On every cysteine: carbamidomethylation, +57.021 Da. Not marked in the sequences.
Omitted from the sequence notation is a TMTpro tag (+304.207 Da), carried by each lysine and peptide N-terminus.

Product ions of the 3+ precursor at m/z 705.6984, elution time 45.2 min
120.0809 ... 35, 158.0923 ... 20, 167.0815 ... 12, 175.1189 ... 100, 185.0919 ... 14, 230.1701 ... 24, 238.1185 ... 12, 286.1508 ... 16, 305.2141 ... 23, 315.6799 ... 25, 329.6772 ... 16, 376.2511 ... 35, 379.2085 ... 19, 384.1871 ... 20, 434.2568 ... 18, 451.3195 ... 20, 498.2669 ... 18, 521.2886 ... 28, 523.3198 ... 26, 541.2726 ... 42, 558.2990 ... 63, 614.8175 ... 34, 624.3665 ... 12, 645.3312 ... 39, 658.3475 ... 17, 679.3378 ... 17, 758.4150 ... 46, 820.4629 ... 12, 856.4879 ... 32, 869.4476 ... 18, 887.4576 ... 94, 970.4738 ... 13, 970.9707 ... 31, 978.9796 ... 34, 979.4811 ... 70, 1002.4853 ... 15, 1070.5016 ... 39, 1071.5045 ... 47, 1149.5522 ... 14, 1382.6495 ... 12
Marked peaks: 175.1189 y1, 558.2990 y5, 645.3312 y6, 758.4150 y7, 887.4576 y8, 1002.4853 y9, 1149.5522 y10, 376.2511 b1, 523.3198 b2, 624.3665 b3, 614.8175 b8++, 679.3378 b9++, 158.0923 y1-NH3, 286.1508 y2-NH3, 541.2726 y5-NH3, 869.4476 y8-H2O, 820.4629 b5-NH3, 167.0815 int(SP-H2O), 185.0919 int(SP), 384.1871 int(PSAQ), 120.0809 Imm-F, 305.2141 tag ion
Peptide: AFTGREFDELSPSAQR, near certain
Modifications: only the fixed ones
Calculated monoisotopic mass: 2114.0717 Da
Error: +0.8 ppm
Matched intensity: 60%
Order not shown by the fragments: G4-E6, P12-Q15

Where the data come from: Source species: Rattus norvegicus. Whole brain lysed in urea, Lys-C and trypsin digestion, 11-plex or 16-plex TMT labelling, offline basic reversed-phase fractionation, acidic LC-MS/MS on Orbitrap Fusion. The sample: material: whole brain. Enzyme: trypsin. Mass spectrometer Orbitrap Fusion, fragmentation HCD.